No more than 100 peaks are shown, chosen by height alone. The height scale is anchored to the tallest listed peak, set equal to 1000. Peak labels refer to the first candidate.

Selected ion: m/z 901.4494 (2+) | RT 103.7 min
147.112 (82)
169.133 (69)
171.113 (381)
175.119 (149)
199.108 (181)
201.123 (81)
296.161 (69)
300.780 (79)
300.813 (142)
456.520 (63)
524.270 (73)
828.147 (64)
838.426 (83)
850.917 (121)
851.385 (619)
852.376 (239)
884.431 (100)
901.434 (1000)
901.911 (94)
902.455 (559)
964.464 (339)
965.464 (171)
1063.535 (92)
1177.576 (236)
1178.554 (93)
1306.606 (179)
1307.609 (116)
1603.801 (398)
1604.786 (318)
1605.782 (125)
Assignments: y1 +R 175.119, y6 851.385, y7 +L 964.464, y8 +V 1063.535, y9 +N 1177.576, y10 +E 1306.606, y13 +PSL 1603.801, y14^2 +P 850.917, b2 +TP 199.108, b3 +P 296.161, b8 838.426, a2 171.113, internal SL 201.123, internal PPSLE 524.270, y7 13C 965.464, y10 13C 1307.609
Possible identities: {"TPPSLENVLPQC(cam)YQR": 0.99}
PTMs: carbamidomethylation on C12; Molecular formula: C78H124N22O25S; Theoretical neutral mass: 1800.8829 Da; Error: +0.8 ppm; Share of listed intensity explained: 52%; Source protein: Zinc transporter 7 (Slc30a7, Q5BJM8); Position in protein: 299-313; Protein's organism: Rattus norvegicus; Precursor neutral mass: 1800.884 Da

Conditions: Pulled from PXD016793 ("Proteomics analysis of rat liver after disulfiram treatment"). Organism: Rattus norvegicus. Sample details: strain: Sprague-Dawley; material: liver; treatment: disulfiram; dose: 100 mg/kg body weight; medium: standard diet; time: 12 weeks. The peptides result from digestion with trypsin. The mass spectrometer used was Q Exactive, with HCD as the fragmentation method.